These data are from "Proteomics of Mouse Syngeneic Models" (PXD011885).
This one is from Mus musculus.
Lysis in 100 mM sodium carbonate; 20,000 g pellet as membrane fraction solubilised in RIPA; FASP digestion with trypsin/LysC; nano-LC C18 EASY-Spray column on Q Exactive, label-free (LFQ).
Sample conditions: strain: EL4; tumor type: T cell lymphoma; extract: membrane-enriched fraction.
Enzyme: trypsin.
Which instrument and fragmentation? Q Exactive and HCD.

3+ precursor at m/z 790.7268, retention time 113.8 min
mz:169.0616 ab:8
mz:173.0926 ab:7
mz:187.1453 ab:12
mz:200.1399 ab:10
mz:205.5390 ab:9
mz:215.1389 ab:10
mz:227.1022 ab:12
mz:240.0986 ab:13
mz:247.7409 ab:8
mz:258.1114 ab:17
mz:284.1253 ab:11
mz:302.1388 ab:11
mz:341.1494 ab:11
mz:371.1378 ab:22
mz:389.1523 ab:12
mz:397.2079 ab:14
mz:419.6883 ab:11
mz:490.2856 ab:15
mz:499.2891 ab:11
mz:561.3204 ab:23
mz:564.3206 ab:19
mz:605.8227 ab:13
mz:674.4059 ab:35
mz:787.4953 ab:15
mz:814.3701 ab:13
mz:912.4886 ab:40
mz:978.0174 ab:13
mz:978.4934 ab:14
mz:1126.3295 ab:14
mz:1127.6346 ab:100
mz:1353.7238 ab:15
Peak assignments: y4 = 490.2856, y5 = 561.3204, y6 = 674.4059, y7 = 787.4953, y10 = 1127.6346, y10²⁺ = 564.3206, y12 = 1353.7238, b2 = 258.1114, b3 = 389.1523, b2-H2O = 240.0986, b3-H2O = 371.1378, AT internal = 173.0926, TL-CO internal = 187.1453, TL internal = 215.1389, PE internal = 227.1022, PDQ internal = 341.1494
Proposed sequence: EQMIQGQDSPEPDQLLATLEK - fairly high
PTMs: none | Precursor mass error: +7.0 ppm | Taxon: Mus musculus | Neutral mass: 2369.159 Da | Residues whose order the peaks leave open: E1-Q2, I4-S9, P10-E11, P12-Q14, T18-K21